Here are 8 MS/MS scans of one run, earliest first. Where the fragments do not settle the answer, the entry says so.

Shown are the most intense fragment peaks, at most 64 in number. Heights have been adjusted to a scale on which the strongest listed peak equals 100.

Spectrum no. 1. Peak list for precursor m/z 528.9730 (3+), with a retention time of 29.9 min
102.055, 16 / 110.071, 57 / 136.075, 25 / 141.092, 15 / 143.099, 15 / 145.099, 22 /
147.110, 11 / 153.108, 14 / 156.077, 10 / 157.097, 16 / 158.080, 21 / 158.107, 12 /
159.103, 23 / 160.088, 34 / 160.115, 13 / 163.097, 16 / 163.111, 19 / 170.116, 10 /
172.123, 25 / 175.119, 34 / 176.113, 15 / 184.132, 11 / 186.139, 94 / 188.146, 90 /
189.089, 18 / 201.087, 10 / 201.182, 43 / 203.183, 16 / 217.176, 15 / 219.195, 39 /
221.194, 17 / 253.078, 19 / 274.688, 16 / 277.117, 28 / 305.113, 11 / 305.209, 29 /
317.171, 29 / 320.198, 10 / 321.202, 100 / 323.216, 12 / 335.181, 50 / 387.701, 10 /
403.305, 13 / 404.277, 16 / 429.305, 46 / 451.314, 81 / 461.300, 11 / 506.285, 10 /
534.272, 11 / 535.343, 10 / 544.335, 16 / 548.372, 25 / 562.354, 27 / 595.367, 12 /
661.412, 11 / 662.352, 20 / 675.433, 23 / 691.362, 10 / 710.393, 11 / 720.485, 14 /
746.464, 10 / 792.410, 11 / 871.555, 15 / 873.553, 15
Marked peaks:
451.31: y1 +K(+304.21)
595.37: y3 +GS
710.39: y4 +D
404.28: b1 +(+304.21)-V
461.30: b2 +G
675.43: b4 +TL
746.46: b5 +A
544.34: b3-H2O
102.06: immonium E
305.21: tag ion
Proposed peptides:
1. (+304.21)-VGTLAEDGSK(+304.21) [90%]
Mods: an iTRAQ 8-plex tag on the N-terminus and an iTRAQ 8-plex tag on K10 | Bond coverage: 7 of 9

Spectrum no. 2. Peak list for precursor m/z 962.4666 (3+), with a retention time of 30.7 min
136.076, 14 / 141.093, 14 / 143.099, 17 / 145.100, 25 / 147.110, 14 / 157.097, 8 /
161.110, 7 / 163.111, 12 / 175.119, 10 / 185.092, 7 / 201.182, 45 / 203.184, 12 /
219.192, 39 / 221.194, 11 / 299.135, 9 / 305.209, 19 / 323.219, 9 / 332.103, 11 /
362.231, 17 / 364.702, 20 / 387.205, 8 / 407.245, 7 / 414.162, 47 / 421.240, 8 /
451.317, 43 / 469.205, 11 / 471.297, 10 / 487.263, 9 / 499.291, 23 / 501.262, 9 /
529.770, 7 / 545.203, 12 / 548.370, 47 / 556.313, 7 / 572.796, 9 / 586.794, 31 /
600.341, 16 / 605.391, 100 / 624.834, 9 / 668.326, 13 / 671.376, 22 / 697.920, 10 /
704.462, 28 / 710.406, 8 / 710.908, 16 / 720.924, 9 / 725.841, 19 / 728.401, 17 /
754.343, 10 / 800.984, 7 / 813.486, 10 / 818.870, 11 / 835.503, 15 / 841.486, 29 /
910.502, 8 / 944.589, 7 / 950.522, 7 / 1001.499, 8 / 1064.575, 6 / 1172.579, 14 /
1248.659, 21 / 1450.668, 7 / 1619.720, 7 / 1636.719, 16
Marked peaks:
451.32: y1 +K(+304.21)
548.37: y2 +P
605.39: y3 +G
704.46: y4 +V
835.50: y5 +M
950.52: y6 +D
1064.58: y7 +N
1248.66: y9 +PS
624.83: y9^2
362.23: b1 +(+304.21)-G
499.29: b2 +H
600.34: b3 +T
671.38: b4 +A
728.40: b5 +G
364.70: b5^2
841.49: b6 +L
421.24: b6^2
1001.50: b7 +C(+57.02)
501.26: b7^2
529.77: b8^2 +G
1172.58: b9 +N
586.79: b9^2
668.33: b10^2 +Y
1450.67: b11 +D
725.84: b11^2
754.34: b12^2 +G
1636.72: b13 +E
818.87: b13^2
1619.72: b13-NH3
471.30: a2
813.49: a6
157.10: int. VG
185.09: int. PS
299.14: int. PSN
332.10: int. C(+57.02)GN
414.16: int. PSND
545.20: int. PSNDM
136.08: immonium Y
Proposed peptides:
1. (+304.21)-GHTAGLC(+57.02)GNYDGEPSNDMVGPK(+304.21) selected as M+1 [99%]
Mods: an iTRAQ 8-plex tag on the N-terminus, carbamidomethylation on C7 and an iTRAQ 8-plex tag on K22 | Bond coverage: 20 of 21

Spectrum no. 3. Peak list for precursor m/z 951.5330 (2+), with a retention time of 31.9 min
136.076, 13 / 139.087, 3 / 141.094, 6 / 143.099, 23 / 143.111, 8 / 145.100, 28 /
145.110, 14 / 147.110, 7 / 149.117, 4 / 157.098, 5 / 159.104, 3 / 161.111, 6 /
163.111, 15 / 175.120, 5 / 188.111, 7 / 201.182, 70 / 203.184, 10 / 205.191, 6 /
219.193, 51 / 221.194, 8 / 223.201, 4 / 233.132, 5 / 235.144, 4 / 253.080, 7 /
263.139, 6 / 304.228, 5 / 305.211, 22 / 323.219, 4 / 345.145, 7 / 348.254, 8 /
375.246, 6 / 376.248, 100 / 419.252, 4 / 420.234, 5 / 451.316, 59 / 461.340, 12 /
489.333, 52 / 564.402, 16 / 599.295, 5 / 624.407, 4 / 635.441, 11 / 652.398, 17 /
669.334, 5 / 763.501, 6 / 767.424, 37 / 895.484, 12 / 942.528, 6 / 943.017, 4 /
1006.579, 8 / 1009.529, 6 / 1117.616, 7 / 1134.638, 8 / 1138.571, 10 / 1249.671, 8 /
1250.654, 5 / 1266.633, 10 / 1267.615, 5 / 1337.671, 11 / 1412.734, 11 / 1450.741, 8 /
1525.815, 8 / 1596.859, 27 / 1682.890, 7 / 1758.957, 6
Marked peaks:
451.32: y1 +K(+304.21)
564.40: y2 +L
635.44: y3 +A
763.50: y4 +Q
1006.58: y7 +GGE
1134.64: y8 +Q
1249.67: y9 +D
1412.73: y10 +Y
1525.82: y11 +I
376.25: b1 +(+304.21)-A
489.33: b2 +I
652.40: b3 +Y
767.42: b4 +D
895.48: b5 +Q
1009.53: b7 +GG
1138.57: b8 +E
1266.63: b9 +Q
1337.67: b10 +A
1450.74: b11 +L
1117.62: y8-NH3
348.25: a1
461.34: a2
624.41: a3
942.53: precursor-NH3^2
136.08: immonium Y
305.21: tag ion
Proposed peptides:
1. (+304.21)-AIYDQGGEQALK(+304.21) selected as M+1 [99%]
Mods: an iTRAQ 8-plex tag on the N-terminus and an iTRAQ 8-plex tag on K12 | Bond coverage: 10 of 11

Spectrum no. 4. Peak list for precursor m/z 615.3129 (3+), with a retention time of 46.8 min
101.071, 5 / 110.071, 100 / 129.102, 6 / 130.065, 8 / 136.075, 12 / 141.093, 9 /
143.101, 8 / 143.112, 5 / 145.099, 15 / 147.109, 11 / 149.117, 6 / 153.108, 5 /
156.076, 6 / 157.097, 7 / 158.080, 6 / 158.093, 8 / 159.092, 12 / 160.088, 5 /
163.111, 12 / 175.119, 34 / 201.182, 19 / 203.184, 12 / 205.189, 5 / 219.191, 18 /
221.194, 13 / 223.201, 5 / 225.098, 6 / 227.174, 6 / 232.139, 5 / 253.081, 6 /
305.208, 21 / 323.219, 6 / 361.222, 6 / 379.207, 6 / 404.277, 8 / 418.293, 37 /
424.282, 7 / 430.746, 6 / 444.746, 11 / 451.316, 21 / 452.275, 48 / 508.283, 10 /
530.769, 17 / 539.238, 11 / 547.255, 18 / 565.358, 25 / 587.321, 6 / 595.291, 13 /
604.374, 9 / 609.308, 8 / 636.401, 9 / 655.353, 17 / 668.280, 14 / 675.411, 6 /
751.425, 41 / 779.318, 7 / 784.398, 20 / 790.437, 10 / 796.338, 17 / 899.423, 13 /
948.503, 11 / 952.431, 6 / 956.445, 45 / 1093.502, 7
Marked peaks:
175.12: y1 +R
232.14: y2 +G
379.21: y3 +F
539.24: y4 +C(+57.02)
668.28: y5 +E
796.34: y6 +Q
952.43: y8 +GV
418.29: b1 +(+304.21)-L
604.37: b2 +W
675.41: b3 +A
790.44: b4 +D
948.50: b6 +TG
158.09: y1-NH3
779.32: y6-NH3
101.07: immonium Q
159.09: immonium W
Proposed peptides:
1. (+304.21)-LWADTGVQEC(+57.02)FGR selected as M+1 [99%]
Mods: an iTRAQ 8-plex tag on the N-terminus and carbamidomethylation on C10 | Bond coverage: 12 of 12

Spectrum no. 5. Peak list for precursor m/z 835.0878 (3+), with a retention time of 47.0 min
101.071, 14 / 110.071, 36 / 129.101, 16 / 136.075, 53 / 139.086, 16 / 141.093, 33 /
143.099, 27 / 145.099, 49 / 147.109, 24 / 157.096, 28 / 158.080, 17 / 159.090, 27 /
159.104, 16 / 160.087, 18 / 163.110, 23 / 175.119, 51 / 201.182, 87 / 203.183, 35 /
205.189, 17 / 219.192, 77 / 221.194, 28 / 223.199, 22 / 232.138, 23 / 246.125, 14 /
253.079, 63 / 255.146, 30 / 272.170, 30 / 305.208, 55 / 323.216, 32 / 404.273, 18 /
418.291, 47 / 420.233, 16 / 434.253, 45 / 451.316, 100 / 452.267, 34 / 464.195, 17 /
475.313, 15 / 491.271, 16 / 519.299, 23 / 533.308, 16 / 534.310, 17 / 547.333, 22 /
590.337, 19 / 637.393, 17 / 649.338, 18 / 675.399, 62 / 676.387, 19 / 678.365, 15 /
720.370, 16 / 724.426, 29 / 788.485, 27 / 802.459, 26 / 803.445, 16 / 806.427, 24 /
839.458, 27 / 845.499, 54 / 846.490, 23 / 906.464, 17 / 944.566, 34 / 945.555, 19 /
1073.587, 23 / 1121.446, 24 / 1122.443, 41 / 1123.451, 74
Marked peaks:
451.32: y1 +K(+304.21)
637.39: y2 +W
724.43: y3 +S
839.46: y4 +D
420.23: y4^2
434.25: b1 +(+304.21)-E
547.33: b2 +L
675.40: b3 +Q
788.49: b4 +L
845.50: b5 +G
944.57: b6 +V
101.07: immonium Q
159.09: immonium W
Proposed peptides:
1. (+304.21)-ELQLGVETQDDMDSWK(+304.21) selected as M+1 [55%]
2. (+304.21)-ELQLGVETQ(+0.98)DDMDSWK(+304.21) [45%]

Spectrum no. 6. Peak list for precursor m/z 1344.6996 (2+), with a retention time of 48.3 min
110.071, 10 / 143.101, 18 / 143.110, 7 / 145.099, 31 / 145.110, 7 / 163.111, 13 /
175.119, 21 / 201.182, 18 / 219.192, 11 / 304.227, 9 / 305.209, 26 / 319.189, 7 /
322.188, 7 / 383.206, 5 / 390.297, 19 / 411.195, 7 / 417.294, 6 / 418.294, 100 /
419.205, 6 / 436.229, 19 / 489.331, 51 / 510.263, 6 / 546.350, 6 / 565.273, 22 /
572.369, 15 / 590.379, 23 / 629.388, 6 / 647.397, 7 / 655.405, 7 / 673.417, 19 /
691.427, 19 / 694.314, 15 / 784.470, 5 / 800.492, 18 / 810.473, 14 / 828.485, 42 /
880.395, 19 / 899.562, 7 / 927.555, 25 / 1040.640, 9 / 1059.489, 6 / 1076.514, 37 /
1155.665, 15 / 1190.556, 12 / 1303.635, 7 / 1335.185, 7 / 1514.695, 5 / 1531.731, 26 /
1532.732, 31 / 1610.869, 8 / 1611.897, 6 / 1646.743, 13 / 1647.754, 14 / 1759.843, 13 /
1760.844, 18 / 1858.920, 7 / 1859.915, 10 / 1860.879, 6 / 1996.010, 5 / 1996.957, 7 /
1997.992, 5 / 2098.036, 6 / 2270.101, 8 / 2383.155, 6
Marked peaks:
175.12: y1 +R
322.19: y2 +F
436.23: y3 +N
565.27: y4 +E
694.31: y5 +E
880.40: y6 +W
1076.51: y8 +PV
1190.56: y9 +N
1303.64: y10 +L
1531.73: y12 +NN
1646.74: y13 +D
1759.84: y14 +I
1858.92: y15 +V
418.29: b1 +(+304.21)-I
489.33: b2 +A
590.38: b3 +T
691.43: b4 +T
828.49: b5 +H
927.56: b6 +V
1040.64: b7 +I
1155.67: b8 +D
1610.87: b12
419.21: y3-NH3
1059.49: y8-NH3
1514.70: y12-NH3
572.37: b3-H2O
673.42: b4-H2O
810.47: b5-H2O
390.30: a1
800.49: a5
899.56: a6
1335.19: precursor-NH3^2
383.21: int. PVW
411.20: int. ATTH
110.07: immonium H
1532.73: y12 M+1
1647.75: y13 M+1
1760.84: y14 M+1
1859.92: y15 M+1
Proposed peptides:
1. (+304.21)-IATTHVIDNNLNPVWEENFR selected as M+2 [99%]
Mods: an iTRAQ 8-plex tag on the N-terminus | Bond coverage: 17 of 19

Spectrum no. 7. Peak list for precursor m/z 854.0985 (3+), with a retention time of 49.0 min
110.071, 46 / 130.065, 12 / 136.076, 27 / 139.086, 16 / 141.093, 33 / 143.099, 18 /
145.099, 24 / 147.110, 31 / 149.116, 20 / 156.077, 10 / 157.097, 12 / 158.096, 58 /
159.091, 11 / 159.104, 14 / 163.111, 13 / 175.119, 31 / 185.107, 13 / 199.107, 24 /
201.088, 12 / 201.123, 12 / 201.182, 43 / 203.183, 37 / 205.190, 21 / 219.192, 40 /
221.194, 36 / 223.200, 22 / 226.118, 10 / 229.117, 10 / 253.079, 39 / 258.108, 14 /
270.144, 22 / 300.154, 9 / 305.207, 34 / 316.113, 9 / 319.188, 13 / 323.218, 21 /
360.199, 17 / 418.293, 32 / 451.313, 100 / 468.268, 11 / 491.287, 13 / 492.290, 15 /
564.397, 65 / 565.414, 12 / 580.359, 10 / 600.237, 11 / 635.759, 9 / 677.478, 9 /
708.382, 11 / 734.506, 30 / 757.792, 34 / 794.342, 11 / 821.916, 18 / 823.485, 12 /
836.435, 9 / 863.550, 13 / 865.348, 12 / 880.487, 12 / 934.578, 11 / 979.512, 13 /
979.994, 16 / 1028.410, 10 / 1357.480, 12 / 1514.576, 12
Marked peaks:
175.12: y1 +R
360.20: y3 +QG
794.34: y7
880.49: b6
708.38: b11^2
110.07: immonium H
136.08: immonium Y
Proposed peptides:
1. (+304.21)-YGGIGQVIGHEITHGFDDQGR [55%]

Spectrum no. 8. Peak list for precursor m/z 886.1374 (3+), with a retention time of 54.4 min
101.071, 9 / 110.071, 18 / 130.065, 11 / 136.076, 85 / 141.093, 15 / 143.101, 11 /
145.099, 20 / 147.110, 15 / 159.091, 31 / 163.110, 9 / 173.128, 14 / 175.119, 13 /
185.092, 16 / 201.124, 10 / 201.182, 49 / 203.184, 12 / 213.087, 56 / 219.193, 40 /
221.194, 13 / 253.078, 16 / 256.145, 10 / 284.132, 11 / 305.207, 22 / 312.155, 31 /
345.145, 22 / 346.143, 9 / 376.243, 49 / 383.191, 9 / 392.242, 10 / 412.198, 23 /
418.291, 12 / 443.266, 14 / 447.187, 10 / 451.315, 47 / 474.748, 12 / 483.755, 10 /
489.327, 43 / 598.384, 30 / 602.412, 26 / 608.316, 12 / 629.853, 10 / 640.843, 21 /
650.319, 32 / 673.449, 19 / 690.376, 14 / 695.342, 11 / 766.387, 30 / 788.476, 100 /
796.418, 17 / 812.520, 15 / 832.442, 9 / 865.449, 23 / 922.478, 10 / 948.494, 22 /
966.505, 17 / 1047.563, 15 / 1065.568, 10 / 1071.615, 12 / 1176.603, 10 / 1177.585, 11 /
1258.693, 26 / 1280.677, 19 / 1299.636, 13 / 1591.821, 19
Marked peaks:
451.32: y1 +K(+304.21)
598.38: y2 +F
812.52: y4 +TL
1258.69: y8
629.85: y8^2
1591.82: y11 +PD(+21.98)V
796.42: y11^2
392.24: b1 +(+304.21)-S
608.32: b3 +SE
695.34: b4 +S
766.39: b5 +A
865.45: b6 +V
966.51: b7 +T
1065.57: b8 +V
1299.64: b10 +PD(+21.98)
948.49: b7-H2O
1047.56: b8-H2O
447.19: int. PSFD
Proposed peptides:
1. (+304.21)-SSESAVTVPDVPSFDTLFK(+304.21) and a sodium ion in place of a proton (+21.982 Da), position not fixed by the fragments [90%]

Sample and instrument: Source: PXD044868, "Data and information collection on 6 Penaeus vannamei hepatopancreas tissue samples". Sample from Penaeus vannamei. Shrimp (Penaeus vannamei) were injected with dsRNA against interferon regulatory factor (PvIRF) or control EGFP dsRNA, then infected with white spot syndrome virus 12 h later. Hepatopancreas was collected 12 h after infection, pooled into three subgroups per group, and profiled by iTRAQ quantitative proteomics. Conditions of this sample: material: hepatopancreas; treatment: white spot syndrome virus infection; time: 12 h post infection. Proteins were digested with trypsin. Acquisition was done on Q Exactive HF.